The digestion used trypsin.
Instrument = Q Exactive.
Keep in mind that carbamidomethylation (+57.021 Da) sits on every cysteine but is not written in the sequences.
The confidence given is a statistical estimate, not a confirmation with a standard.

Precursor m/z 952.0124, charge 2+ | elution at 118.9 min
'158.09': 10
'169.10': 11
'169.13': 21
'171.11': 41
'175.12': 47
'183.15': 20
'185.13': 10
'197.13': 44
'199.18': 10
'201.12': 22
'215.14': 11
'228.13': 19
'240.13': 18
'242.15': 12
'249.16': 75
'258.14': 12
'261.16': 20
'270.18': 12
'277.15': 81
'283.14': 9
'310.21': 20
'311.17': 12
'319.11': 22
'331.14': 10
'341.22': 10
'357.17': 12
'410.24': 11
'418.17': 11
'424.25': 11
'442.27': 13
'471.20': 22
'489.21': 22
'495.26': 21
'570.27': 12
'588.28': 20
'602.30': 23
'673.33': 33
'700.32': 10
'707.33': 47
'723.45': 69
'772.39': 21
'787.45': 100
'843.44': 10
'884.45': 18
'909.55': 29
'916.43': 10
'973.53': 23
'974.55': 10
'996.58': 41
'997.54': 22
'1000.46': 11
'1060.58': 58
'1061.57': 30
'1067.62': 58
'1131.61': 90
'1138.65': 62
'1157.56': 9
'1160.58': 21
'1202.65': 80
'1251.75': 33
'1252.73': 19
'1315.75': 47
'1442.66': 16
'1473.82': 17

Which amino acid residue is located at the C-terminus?
R = arginine.

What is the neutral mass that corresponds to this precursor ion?
1902.010 Da. Working: subtract the proton mass 1.00728 from the m/z, then multiply by 2.

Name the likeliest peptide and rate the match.
#1 VAVCSALAASSVPALLM(+15.99)AR: 99%

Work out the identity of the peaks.
- y1-NH3, 158.09
- b2, 171.11
- y1, 175.12
- b3, 270.18
- internal CSA, 319.11
- internal AVC, 331.14
- internal AVCS, 418.17
- b6-H2O, 570.27
- b6, 588.28
- y7-CH4SO, 723.45
- y7, 787.45
- b9, 843.44
- y9-CH4SO, 909.55
- y9, 973.53
- y10-CH4SO, 996.58
- y10, 1060.58
- y11-CH4SO, 1067.62
- y11, 1131.61
- y12-CH4SO, 1138.65
- y12, 1202.65
- y13-CH4SO, 1251.75
- y13, 1315.75
- y15, 1473.82

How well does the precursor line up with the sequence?
The computed m/z is 952.0106; the error is therefore +1.9 ppm.